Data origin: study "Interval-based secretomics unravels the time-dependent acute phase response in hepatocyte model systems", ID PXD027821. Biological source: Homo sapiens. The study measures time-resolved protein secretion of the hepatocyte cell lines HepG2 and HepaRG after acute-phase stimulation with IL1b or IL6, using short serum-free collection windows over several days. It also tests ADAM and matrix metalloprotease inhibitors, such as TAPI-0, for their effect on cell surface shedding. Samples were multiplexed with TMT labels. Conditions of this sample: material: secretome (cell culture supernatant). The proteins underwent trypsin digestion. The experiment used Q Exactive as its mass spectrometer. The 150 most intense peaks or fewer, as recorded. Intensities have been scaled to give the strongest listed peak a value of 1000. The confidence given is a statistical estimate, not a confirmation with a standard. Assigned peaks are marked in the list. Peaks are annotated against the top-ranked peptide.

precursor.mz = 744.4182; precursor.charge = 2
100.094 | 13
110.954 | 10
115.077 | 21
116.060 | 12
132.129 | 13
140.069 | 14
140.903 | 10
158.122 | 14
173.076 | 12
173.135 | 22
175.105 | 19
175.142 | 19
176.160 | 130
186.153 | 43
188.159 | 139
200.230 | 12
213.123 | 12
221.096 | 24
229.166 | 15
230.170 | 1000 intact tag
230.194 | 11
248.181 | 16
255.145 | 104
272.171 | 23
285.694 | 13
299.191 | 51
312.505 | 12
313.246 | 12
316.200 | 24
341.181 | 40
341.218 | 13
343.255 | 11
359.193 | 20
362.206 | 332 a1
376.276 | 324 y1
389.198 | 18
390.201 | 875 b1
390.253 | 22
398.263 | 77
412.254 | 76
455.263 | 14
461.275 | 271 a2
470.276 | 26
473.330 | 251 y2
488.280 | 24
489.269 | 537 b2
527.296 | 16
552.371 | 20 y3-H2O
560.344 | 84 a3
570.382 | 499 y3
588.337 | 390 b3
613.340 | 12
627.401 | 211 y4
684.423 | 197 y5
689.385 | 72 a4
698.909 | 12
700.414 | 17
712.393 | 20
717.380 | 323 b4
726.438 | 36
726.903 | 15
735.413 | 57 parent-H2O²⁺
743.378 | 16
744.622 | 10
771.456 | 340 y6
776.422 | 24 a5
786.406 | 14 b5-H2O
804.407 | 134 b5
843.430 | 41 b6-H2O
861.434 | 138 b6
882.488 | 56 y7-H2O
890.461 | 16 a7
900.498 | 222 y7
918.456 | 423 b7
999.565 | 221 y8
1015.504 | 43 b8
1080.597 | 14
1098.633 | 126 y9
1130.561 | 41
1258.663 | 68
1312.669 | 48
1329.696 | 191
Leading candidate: (+229.16)-C(+57.02)VVESGGPPK(+229.16) 99%
Modifications: a TMT 6/10/11-plex tag on the N-terminus, carbamidomethylation on C1 and a TMT 6/10/11-plex tag on K10 | Error: -0.1 ppm | Intensity explained: 81% | Source protein: Neogenin (NEO1, Q92859) | Position in protein: 221-230 | Organism: Homo sapiens | Measured neutral mass: 1486.822 Da | Order not shown by the fragments: none